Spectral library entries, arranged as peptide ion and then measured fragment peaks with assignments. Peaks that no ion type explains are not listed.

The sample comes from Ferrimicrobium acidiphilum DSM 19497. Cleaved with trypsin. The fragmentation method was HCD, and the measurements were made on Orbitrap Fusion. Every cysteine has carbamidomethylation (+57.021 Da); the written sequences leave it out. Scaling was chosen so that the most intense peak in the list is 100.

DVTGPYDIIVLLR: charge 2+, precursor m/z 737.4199
{155.082, 6} = GP internal
{175.119, 6} = y1
{187.108, 53} = a2
{215.103, 26} = b2
{233.127, 14} = PY-CO internal
{261.122, 7} = PY internal
{316.152, 9} = b3
{355.161, 11} = b4-H2O
{376.151, 11} = PYD internal
{401.288, 24} = y3
{433.174, 8} = GPYD internal
{500.356, 27} = y4
{551.339, 51} = y9^2
{579.846, 11} = y10^2
{613.441, 51} = y5
{726.527, 37} = y6
{841.555, 49} = y7
{1004.614, 30} = y8
{1101.672, 86} = y9
{1158.693, 100} = y10
{1259.737, 61} = y11
Probability correct: 99%

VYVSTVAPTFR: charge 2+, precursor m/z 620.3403
{136.076, 18} = imm. Y
{175.118, 6} = y1
{235.144, 50} = a2
{263.139, 65} = b2
{362.208, 11} = b3
{387.221, 5} = y7-H2O^2
{520.290, 27} = y4
{532.280, 12} = b5-H2O
{591.327, 49} = y5
{690.392, 33} = y6
{791.442, 29} = y7
{878.475, 100} = y8
{977.544, 66} = y9
Probability correct: 99%

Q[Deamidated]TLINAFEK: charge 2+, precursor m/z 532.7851
{102.055, 3} = a1
{120.081, 4} = imm. F
{129.102, 3} = y1-H2O
{130.086, 4} = y1-NH3
{147.113, 8} = y1
{186.088, 3} = NA internal
{203.103, 12} = a2
{213.087, 19} = b2-H2O
{228.135, 3} = IN internal
{231.098, 10} = b2
{258.145, 7} = y2-H2O
{276.156, 13} = y2
{277.119, 3} = FE internal
{299.172, 5} = INA internal
{326.172, 14} = b3-H2O
{333.156, 8} = NAF internal
{344.182, 4} = b3
{412.259, 3} = LINA internal
{423.225, 19} = y3
{439.256, 4} = b4-H2O
{462.199, 6} = NAFE internal
{494.262, 24} = y4
{591.279, 12} = y5-NH3
{608.305, 100} = y5
{624.336, 6} = b6-H2O
{704.363, 3} = y6-NH3
{721.388, 68} = y6
{834.473, 40} = y7
{935.518, 4} = y8
Probability correct: 99%

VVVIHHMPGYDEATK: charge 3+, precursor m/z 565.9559
{171.149, 45} = a2
{199.144, 16} = b2
{298.214, 8} = b3
{350.218, 9} = VIH internal
{440.706, 13} = y8^2
{643.288, 28} = y11^2
{685.418, 16} = b6
{699.822, 10} = y12^2
{749.364, 100} = y13^2
{798.902, 22} = y14^2
{816.458, 9} = b7
{880.407, 51} = y8
{1011.458, 17} = y9
{1148.499, 21} = y10
Probability correct: 99%